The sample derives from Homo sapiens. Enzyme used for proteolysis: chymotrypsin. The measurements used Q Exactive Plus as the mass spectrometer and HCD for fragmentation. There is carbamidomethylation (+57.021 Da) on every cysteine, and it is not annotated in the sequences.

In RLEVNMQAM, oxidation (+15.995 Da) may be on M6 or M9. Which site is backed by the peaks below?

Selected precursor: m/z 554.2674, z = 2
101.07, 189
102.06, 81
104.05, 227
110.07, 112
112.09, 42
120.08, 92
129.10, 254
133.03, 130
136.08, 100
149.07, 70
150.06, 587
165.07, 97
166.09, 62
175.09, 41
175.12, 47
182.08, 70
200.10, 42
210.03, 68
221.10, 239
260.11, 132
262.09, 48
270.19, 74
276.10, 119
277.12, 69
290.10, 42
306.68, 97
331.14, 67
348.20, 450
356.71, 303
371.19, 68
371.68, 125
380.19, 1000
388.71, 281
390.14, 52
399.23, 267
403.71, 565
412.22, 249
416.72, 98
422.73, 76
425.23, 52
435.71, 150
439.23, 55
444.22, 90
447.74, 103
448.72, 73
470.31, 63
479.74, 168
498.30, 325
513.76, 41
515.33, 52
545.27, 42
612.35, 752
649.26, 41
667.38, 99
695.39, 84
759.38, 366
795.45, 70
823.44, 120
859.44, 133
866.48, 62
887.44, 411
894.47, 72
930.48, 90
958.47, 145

Take y1 at 150.06, b6(2+) at 380.19 and b7 at 887.44: this evidence fits M6 and not M9. So it is M6: RLEVNM(ox)QAM.

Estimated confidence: 0.99
Peak identities: b6(2+) (380.19); b5 (612.35); y1 (150.06); b7 (887.44); b6 (759.38); b4 (498.30); b3 (399.23); y2 (221.10); imm(M) (104.05); imm(Q) (101.07); b8(2+) (479.74); b7-NH3(2+) (435.71); b8 (958.47); a7 (859.44); b6-NH3(2+) (371.68); b7-CH4SO (823.44); internal M(ox)Q (276.10); b5(2+) (306.68); a8 (930.48); b7(2+) (444.22); b6-CH4SO (695.39); imm(E) (102.06); b2 (270.19); b6-H2O(2+) (371.19); y3-H2O (331.14); a4 (470.31); internal NM(ox)Q (390.14); internal NM(ox) (262.09); internal QA (200.10); imm(R-NH3) (112.09)